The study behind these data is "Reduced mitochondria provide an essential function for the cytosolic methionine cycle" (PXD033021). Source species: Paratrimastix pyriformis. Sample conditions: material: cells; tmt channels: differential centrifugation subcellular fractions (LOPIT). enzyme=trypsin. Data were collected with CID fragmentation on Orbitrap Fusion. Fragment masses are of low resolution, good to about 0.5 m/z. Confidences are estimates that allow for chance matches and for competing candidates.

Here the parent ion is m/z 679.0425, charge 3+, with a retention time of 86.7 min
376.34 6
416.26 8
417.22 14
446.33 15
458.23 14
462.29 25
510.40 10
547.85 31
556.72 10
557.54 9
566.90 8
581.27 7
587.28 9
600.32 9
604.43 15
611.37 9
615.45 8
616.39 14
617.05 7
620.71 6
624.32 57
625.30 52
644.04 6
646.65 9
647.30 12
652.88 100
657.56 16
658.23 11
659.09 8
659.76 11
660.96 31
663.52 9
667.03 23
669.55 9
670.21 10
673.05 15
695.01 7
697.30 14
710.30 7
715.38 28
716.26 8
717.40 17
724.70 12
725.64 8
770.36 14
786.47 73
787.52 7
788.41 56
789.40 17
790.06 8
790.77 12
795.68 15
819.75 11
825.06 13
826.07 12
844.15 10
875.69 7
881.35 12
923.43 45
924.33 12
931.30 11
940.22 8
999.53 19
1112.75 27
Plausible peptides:
- (tmt)-TN(deam)GLTAPNIHAQEALVR (confidence 0.95)
Molecular formula: C85[13C]4H148N25[15N]O28 | Calculated monoisotopic mass: 2034.1061 Da | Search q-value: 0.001 | Source protein: 6-deoxyerythronolide-B synthase EryA1 (PAPYR_2110, A0ABQ8UUU9) | Precursor neutral mass: 2034.106 Da
Peak annotations:
376.34 6 unknown
416.26 8 unknown
417.22 14 unknown
446.33 15 b2+
458.23 14 y4+
462.29 25 y8++
510.40 10 unknown
547.85 31 b9-H2O++
556.72 10 b9++
557.54 9 unknown
566.90 8 y10-H2O++
581.27 7 unknown
587.28 9 y5+
600.32 9 unknown
604.43 15 unknown
611.37 9 unknown
615.45 8 y11-H2O++
616.39 14 b4+
617.05 7 unknown
620.71 6 unknown
624.32 57 y11++
625.30 52 unknown
644.04 6 unknown
646.65 9 unknown
647.30 12 unknown
652.88 100 unknown
657.56 16 unknown
658.23 11 unknown
659.09 8 unknown
659.76 11 unknown
660.96 31 b11++
663.52 9 unknown
667.03 23 unknown
669.55 9 unknown
670.21 10 unknown
673.05 15 parent-H2O+++
695.01 7 unknown
697.30 14 unknown
710.30 7 y13++
715.38 28 y6+
716.26 8 y6+ isotope
717.40 17 b5+
724.70 12 unknown
725.64 8 unknown
770.36 14 unknown
786.47 73 y7+
787.52 7 y7+ isotope
788.41 56 b6+
789.40 17 unknown
790.06 8 unknown
790.77 12 unknown
795.68 15 y15++
819.75 11 unknown
825.06 13 b14++
826.07 12 unknown
844.15 10 unknown
875.69 7 unknown
881.35 12 unknown
923.43 45 y8+
924.33 12 y8+ isotope
931.30 11 b16++
940.22 8 unknown
999.53 19 b8+
1112.75 27 b9+